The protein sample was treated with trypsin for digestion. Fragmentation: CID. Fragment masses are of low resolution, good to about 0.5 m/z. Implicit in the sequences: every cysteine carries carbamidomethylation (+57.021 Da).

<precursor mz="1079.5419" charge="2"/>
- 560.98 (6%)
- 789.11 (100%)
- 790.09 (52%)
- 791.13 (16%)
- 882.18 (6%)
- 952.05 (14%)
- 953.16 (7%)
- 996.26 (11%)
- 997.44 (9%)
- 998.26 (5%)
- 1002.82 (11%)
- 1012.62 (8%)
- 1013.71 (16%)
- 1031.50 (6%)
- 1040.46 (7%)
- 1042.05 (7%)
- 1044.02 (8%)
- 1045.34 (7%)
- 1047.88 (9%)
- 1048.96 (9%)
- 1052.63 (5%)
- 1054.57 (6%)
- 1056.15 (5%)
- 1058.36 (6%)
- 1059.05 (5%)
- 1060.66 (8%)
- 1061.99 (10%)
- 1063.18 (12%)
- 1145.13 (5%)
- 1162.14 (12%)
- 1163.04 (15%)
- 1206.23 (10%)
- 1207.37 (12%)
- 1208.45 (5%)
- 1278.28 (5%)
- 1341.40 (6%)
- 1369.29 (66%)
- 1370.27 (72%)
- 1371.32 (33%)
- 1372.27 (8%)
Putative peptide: unassigned
Precursor neutral mass: 2157.069 Da